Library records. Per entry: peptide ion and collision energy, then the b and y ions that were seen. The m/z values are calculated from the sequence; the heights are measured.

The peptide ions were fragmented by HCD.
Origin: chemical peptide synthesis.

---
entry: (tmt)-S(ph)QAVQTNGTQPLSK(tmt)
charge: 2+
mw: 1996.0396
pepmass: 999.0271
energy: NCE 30
mass: [376.276, 397.169, 463.308, 525.227, 576.392, 596.264, 673.445, 695.333, 801.503, 823.391, 902.551, 924.439, 1038.482, 1073.615, 1095.503, 1174.663, 1302.721, 1324.610, 1401.790, 1472.827, 1534.746, 1600.886]
RelativeIntensity: [32, 22, 34, 3, 3, 20, 100, 29, 13, 17, 5, 2, 4, 14, 2, 20, 19, 8, 8, 6, 3, 5]
label: ["y1", "b1", "y2", "b2", "y3", "b3", "y4", "b4", "y5", "b5", "y6", "b6", "b7", "y8", "b8", "y9", "y10", "b10", "y11", "y12", "b12", "y13"]

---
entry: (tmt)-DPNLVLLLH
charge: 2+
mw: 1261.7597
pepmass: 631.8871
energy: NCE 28
mass: [156.077, 269.161, 345.197, 382.245, 495.329, 556.293, 669.377, 768.445, 881.529, 918.577, 994.613, 1107.698]
RelativeIntensity: [93, 43, 10, 11, 7, 3, 14, 46, 64, 8, 95, 100]
label: ["y1", "y2", "b1", "y3", "y4", "b3", "b4", "b5", "b6", "y8", "b7", "b8"]

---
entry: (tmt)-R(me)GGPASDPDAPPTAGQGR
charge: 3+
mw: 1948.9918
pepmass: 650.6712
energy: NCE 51
mass: [175.119, 200.647, 229.158, 232.140, 257.669, 306.195, 341.714, 343.683, 360.199, 385.230, 392.209, 400.287, 417.220, 442.743, 457.308, 488.258, 514.330, 548.783, 589.305, 670.315, 682.420, 686.358, 767.397, 769.452, 783.411, 854.448, 884.479, 1066.528, 1096.558]
RelativeIntensity: [36, 6, 3, 14, 14, 11, 15, 8, 6, 11, 4, 11, 27, 100, 4, 47, 10, 15, 57, 4, 7, 93, 4, 7, 34, 26, 62, 3, 11]
label: ["y1", "b1^2", "b2^2", "y2", "b3^2", "b4^2", "b5^2", "y7^2", "y3", "b6^2", "y8^2", "b1", "y4", "b7^2", "b2", "y5", "b3", "b9^2", "y6", "y14^2", "b5", "y7", "b14^2", "b6", "y8", "y9", "b7", "y11", "b9"]

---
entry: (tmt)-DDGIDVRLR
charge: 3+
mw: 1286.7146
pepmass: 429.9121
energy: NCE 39
mass: [175.119, 222.656, 272.190, 288.203, 329.703, 345.197, 414.756, 460.224, 472.270, 500.767, 517.246, 630.330, 745.357]
RelativeIntensity: [10, 2, 100, 7, 1, 5, 9, 12, 3, 1, 16, 3, 16]
label: ["y1", "y3^2", "y4^2", "y2", "y5^2", "b1", "y7^2", "b2", "y8^2", "b7^2", "b3", "b4", "b5"]

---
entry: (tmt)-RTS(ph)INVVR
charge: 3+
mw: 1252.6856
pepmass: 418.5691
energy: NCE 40
mass: [175.119, 187.132, 193.639, 244.163, 274.187, 327.662, 373.256, 441.226, 487.299, 600.383]
RelativeIntensity: [100, 1, 27, 13, 44, 3, 45, 18, 78, 17]
label: ["y1", "y3^2", "b1^2", "b2^2", "y2", "b3^2", "y3", "b5^2", "y4", "y5"]

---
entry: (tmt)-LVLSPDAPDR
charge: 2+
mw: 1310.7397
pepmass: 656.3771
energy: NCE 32
mass: [175.119, 290.146, 343.254, 387.199, 442.323, 458.236, 555.407, 642.439, 670.315, 757.348, 854.518, 870.432, 925.556, 969.500, 1137.635]
RelativeIntensity: [31, 1, 25, 6, 25, 100, 18, 24, 7, 8, 60, 13, 11, 16, 9]
label: ["y1", "y2", "b1", "y3", "b2", "y4", "b3", "b4", "y6", "y7", "b6", "y8", "b7", "y9", "b9"]

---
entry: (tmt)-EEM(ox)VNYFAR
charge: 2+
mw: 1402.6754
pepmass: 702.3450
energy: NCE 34
mass: [175.119, 246.156, 359.213, 393.224, 488.255, 556.288, 734.359, 769.399, 848.402, 916.435, 1011.465, 1045.477, 1158.534]
RelativeIntensity: [100, 12, 52, 9, 51, 10, 12, 16, 24, 5, 14, 4, 4]
label: ["y1", "y2", "b1", "y3", "b2", "y4", "b4", "y6", "b5", "y7", "b6", "y8", "b7"]

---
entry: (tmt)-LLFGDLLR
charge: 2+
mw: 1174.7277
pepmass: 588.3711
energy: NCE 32
mass: [175.119, 288.203, 343.254, 401.287, 456.338, 516.314, 573.336, 603.407, 660.428, 720.404, 775.455, 833.488, 888.539, 1001.623]
RelativeIntensity: [60, 3, 36, 100, 23, 1, 7, 10, 4, 14, 84, 21, 26, 14]
label: ["y1", "y2", "b1", "y3", "b2", "y4", "y5", "b3", "b4", "y6", "b5", "y7", "b6", "b7"]

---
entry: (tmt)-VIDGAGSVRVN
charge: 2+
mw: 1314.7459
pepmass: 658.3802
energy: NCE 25
mass: [133.061, 232.129, 329.239, 388.230, 442.323, 487.299, 542.819, 557.350, 574.331, 592.353, 614.371, 631.352, 685.408, 759.411, 829.462, 874.438, 928.530, 987.522]
RelativeIntensity: [2, 3, 32, 1, 12, 2, 32, 100, 1, 46, 4, 3, 5, 59, 3, 6, 2, 11]
label: ["y1", "y2", "b1", "y3", "b2", "y4", "b9^2", "b3", "y5", "b10^2", "b4", "y6", "b5", "y8", "b7", "y9", "b8", "y10"]

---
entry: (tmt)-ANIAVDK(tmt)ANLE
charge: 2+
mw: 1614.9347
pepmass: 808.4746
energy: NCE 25
mass: [301.207, 415.250, 528.334, 585.866, 599.371, 621.385, 678.406, 698.440, 734.948, 803.482, 813.467, 918.509, 1017.578, 1088.615, 1315.742]
RelativeIntensity: [11, 8, 18, 14, 10, 18, 36, 10, 100, 48, 45, 9, 7, 9, 6]
label: ["b1", "b2", "b3", "b7^2", "b4", "b8^2", "b9^2", "b5", "b10^2", "y5", "b6", "y6", "y7", "y8", "y10"]